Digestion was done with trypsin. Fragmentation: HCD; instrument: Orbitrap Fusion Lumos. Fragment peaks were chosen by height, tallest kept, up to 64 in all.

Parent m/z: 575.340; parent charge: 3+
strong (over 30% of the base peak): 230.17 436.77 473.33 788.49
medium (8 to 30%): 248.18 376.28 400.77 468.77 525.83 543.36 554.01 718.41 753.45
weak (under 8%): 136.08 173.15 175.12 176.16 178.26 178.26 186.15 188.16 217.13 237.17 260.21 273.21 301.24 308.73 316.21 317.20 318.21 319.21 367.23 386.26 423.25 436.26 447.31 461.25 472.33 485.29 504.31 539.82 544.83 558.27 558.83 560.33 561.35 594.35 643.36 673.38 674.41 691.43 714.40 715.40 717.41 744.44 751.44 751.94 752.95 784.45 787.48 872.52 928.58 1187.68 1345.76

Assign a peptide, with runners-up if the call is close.
[+229.1629]-M[+15.9949]K[+229.1629]SDPFAPK[+229.1629] (firm, 99%)

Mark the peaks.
{"y2": 473.33, "tag ion": 230.17, "y5": 788.49, "y1": 376.28, "parent-CH4SO+++": 554.01, "b4++": 468.77, "b4-CH4SO": 872.52, "y4": 691.43, "b7-CH4SO": 1187.68, "y2++": 237.17, "int. K[+229.1629]SD": 560.33, "y8++": 674.41}

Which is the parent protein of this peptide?
Thyroid hormone receptor-associated protein 3 (Thrap3, A0A8C2LF43), residues 385 to 393.

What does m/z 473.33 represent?
m/z: 473.33 | Ion: y2 | Description: the last 2 residues (PK), charge 1+

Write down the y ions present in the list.
y1, y2, y4, y5 and y8.

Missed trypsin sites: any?
The enzyme failed to cut after K2, giving a count of 1.